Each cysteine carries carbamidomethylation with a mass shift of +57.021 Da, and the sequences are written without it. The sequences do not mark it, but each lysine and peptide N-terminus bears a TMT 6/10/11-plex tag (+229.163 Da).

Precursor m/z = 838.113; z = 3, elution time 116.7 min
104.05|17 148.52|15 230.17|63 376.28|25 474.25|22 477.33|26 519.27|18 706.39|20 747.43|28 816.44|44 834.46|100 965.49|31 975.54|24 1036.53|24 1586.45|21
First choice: SPFSVSMALSELSLGAGGDTK [90%]
Molecular formula: C104[13C]8H184N24[15N]2O36S | Theoretical neutral mass: 2511.3296 Da | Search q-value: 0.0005 | Precursor neutral mass: 2511.317 Da | Termini: one end was not made by the enzyme
Peaks accounted for: {"y1": 376.28, "y2": 477.33, "y5": 706.39, "b5": 747.43, "b6": 834.46, "b7": 965.49, "b8": 1036.53, "b6-18": 816.44, "imm. M": 104.05, "whole tag": 230.17}

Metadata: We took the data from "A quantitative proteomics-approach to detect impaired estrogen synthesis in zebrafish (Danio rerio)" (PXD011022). The sample was sourced from Danio rerio. Recorded for this sample: material: liver; time: 21 days exposure. Proteins were proteolysed with trypsin. MS/MS acquired on Q Exactive.